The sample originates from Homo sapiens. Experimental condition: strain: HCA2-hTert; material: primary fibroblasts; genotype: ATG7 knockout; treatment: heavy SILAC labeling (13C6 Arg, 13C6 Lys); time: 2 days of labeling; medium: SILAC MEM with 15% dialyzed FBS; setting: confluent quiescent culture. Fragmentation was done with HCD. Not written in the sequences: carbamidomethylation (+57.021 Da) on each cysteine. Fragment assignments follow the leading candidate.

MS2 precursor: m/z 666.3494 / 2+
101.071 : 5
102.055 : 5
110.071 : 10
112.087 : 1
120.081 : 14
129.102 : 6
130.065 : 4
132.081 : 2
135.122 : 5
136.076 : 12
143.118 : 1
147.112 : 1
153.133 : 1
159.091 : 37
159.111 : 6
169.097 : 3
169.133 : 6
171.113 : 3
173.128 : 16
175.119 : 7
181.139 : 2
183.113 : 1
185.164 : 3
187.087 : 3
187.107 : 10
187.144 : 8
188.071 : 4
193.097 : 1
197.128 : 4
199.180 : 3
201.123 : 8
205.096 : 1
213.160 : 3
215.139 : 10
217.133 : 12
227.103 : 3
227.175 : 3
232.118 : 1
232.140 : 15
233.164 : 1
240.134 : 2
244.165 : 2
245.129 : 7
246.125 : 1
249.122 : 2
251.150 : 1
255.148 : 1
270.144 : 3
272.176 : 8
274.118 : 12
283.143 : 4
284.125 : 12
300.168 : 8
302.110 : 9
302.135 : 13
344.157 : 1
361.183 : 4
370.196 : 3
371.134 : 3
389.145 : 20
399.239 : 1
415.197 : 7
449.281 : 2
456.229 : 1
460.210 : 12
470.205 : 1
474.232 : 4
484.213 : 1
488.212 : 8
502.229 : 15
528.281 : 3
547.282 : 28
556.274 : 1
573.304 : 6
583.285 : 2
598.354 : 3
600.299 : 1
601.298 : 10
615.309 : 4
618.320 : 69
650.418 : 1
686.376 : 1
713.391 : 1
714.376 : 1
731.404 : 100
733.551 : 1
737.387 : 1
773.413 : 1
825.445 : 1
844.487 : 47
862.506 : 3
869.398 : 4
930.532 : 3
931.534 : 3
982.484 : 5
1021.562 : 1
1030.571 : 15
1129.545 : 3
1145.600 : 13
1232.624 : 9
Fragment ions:
mz,ion
175.119,y1
232.140,y2
361.183,y3
547.282,y5
618.320,y6
731.404,y7
844.487,y8
1030.571,y9
1145.600,y10
573.304,y10 2+
1232.624,y11
187.107,b2
302.135,b3
488.212,b4
601.298,b5
714.376,b6
344.157,y3-NH3
713.391,y7-H2O
169.097,b2-H2O
284.125,b3-H2O
470.205,b4-H2O
583.285,b5-H2O
159.111,a2
199.180,internal LI-CO
227.175,internal LI
272.176,internal WL-CO
274.118,internal DW-CO
300.168,internal WL
302.110,internal DW
371.134,internal SDW-H2O
389.145,internal SDW
415.197,internal DWL
502.229,internal SDWL
528.281,internal DWLI
102.055,immonium E
112.087,immonium R-NH3
159.091,immonium W
Best candidate: VSDWLIASVEGR
Match probability: 99%
Other contenders: nothing close
Chemical formula: C59H94N16O19
Calculated mass: 1330.6881 Da
Share of listed intensity explained: 68%
Bond coverage: 10 of 11
Precursor neutral mass: 1330.684 Da